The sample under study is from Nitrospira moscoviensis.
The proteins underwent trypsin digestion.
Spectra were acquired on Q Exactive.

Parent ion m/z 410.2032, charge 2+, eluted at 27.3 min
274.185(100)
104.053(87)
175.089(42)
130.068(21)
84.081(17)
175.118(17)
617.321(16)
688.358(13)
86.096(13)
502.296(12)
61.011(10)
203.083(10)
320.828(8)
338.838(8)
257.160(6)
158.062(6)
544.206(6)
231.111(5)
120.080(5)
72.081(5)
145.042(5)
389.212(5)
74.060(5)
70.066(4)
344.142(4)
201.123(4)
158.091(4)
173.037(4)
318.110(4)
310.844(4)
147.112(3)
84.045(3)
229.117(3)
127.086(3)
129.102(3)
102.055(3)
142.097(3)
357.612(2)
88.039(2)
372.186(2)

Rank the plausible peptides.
{"MADLDVR": "firm, 99%"}

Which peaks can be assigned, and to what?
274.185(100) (y2)
104.053(87) (imm. M)
175.089(42) (a2)
130.068(21) (unassigned)
84.081(17) (unassigned)
175.118(17) (y1)
617.321(16) (y5)
688.358(13) (y6)
86.096(13) (imm. L/I)
502.296(12) (y4)
61.011(10) (unassigned)
203.083(10) (b2)
320.828(8) (unassigned)
338.838(8) (unassigned)
257.160(6) (y2-NH3)
158.062(6) (unassigned)
544.206(6) (unassigned)
231.111(5) (unassigned)
120.080(5) (unassigned)
72.081(5) (imm. V)
145.042(5) (unassigned)
389.212(5) (y3)
74.060(5) (unassigned)
70.066(4) (unassigned)
344.142(4) (int(DLD))
201.123(4) (int(DL-CO))
158.091(4) (y1-NH3)
173.037(4) (unassigned)
318.110(4) (b3)
310.844(4) (unassigned)
147.112(3) (unassigned)
84.045(3) (unassigned)
229.117(3) (int(DL))
127.086(3) (unassigned)
129.102(3) (unassigned)
102.055(3) (unassigned)
142.097(3) (unassigned)
357.612(2) (unassigned)
88.039(2) (imm. D)
372.186(2) (y3-NH3)

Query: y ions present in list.
y1, y2, y3, y4, y5 and y6.

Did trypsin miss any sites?
None present.

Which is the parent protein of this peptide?
TRAM domain-containing protein (NITMOv2_3471, A0A0K2GFY0), residues 199 to 205.

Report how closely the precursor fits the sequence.
That is an error of -4.6 ppm, since the calculated m/z is 410.2051.